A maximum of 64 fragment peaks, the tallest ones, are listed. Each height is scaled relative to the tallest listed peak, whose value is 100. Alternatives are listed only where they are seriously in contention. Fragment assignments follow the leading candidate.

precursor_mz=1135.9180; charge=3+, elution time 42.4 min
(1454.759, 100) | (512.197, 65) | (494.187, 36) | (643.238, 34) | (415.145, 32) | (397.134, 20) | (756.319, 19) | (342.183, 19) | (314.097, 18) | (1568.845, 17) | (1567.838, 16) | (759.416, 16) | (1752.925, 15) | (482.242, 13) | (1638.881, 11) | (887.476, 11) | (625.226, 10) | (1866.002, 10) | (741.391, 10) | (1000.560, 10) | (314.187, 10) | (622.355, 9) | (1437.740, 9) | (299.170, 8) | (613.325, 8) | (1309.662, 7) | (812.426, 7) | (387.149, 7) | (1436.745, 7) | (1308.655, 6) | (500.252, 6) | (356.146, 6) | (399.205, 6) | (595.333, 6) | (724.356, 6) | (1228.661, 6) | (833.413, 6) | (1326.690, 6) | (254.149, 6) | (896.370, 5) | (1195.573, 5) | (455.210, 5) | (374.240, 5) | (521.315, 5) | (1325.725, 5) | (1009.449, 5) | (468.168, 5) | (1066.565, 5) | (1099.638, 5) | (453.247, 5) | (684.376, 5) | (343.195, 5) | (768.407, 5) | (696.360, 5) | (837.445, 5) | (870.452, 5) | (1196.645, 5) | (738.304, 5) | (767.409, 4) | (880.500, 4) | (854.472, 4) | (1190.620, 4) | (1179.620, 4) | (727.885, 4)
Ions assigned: 374.240 -> y3 +NLK; 521.315 -> y4 +F; 622.355 -> y5 +T; 759.416 -> y6 +H; 887.476 -> y7 +Q; 1000.560 -> y8 +I; 1099.638 -> y9 +V; 1228.661 -> y10 +E; 1454.759 -> y12 +PE; 727.885 -> y12²⁺; 1567.838 -> y13 +L; 1638.881 -> y14 +A; 1752.925 -> y15 +N; 1866.002 -> y16 +L; 1325.725 -> y25²⁺; 314.097 -> b3 +TN(-17.03)D; 415.145 -> b4 +T; 512.197 -> b5 +P; 643.238 -> b6 +M; 756.319 -> b7 +I; 741.391 -> y6-H2O; 870.452 -> y7-NH3; 1436.745 -> y12-H2O; 1437.740 -> y12-NH3; 397.134 -> b4-H2O; 494.187 -> b5-H2O; 625.226 -> b6-H2O; 738.304 -> b7-H2O; 896.370 -> b9-H2O; 1009.449 -> b10-H2O; 387.149 -> a4; 299.170 -> LNA internal; 342.183 -> PMI internal; 343.195 -> GTLA internal; 356.146 -> PEE internal; 399.205 -> PMIG internal; 455.210 -> PEEV internal; 500.252 -> PMIGT internal; 1568.845 -> y13 iso1
Peptide call: TN(-17.03)DTPMIGTLAGANSLLNALPEEVIQHTFNLK (prob. 70%)
Neutral mass: 3404.732 Da

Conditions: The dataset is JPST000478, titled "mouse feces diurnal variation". The study examines diurnal variation of the mouse fecal metaproteome. Feces were collected at several time points of the day (T1–T3) on several days (D1–D3), apparently from several mice, and analysed by shotgun proteomics. Conditions of this sample: organism: Mus musculus; material: feces. The digesting enzyme was trypsin. Spectrometer: Q Exactive.